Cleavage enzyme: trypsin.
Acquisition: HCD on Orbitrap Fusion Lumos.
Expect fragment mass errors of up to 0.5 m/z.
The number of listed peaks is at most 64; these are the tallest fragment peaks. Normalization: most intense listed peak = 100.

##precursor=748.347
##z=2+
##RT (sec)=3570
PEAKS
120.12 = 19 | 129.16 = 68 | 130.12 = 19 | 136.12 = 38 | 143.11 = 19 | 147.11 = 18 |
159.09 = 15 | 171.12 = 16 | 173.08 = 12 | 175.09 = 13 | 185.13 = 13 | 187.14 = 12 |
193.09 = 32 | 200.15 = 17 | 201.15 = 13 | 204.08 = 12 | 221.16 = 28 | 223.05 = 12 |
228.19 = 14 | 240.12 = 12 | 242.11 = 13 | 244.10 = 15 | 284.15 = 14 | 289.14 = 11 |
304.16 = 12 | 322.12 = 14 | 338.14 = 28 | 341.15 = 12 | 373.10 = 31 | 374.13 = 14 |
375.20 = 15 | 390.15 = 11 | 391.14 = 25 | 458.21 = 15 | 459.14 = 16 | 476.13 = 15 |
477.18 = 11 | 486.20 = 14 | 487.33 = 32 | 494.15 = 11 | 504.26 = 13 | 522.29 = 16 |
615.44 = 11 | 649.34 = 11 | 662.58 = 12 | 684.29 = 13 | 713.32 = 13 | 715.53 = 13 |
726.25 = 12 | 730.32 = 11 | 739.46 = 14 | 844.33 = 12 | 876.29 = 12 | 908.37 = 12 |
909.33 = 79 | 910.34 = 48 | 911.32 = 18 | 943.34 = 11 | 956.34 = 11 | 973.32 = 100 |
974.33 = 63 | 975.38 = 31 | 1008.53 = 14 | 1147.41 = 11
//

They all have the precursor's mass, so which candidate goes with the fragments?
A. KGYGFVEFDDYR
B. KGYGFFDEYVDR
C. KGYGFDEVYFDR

Answer: A
Matching b and y ions: 9 for A, 4 for B and 4 for C.

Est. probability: 95%
Peak assignments:
F immonium	120.12
Y immonium	136.12
y1+	175.09
y2+	338.14
y11++	684.29
y5+	715.53
precursor-H2O++	739.46
y6+	844.33
y7+	943.34
y9+	1147.41